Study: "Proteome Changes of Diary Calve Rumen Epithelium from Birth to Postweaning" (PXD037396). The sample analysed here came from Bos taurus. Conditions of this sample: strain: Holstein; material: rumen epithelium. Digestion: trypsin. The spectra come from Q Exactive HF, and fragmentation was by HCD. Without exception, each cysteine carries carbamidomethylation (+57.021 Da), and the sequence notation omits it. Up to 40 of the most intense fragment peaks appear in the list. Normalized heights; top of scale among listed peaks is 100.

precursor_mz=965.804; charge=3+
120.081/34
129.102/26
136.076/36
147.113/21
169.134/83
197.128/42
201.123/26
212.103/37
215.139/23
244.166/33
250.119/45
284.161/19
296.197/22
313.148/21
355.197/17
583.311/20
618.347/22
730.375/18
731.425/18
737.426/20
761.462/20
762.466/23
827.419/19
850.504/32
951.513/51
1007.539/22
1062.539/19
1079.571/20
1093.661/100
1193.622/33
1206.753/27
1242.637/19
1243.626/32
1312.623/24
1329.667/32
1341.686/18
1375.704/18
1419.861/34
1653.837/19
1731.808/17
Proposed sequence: PVSALDFSFSLSDAESYQGYIDDLKK
Chance of being right: 0.99
Runners-up: none
PTMs: none
Matched intensity: 47%
Bond coverage: 13 of 25
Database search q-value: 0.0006
Source protein: Sodium/potassium-transporting ATPase subunit beta-3 (ATP1B3, Q3T0C6)
Residues: 87-112
Observed mass: 2894.390 Da
Stretches of unproven order: P1-V2, L5-D6, S8-L11, S12-E15, G19-Y20, D22-K25
Peak annotations: 147.113 is y1, 618.347 is y5, 731.425 is y6, 951.513 is y8, 1079.571 is y9, 1242.637 is y10, 1329.667 is y11, 1731.808 is y15, 197.128 is b2, 284.161 is b3, 355.197 is b4, 583.311 is b6, 730.375 is b7, 129.102 is y1-H2O, 1062.539 is y9-NH3, 169.134 is a2, 201.123 is internal SL, 120.081 is imm F, 136.076 is imm Y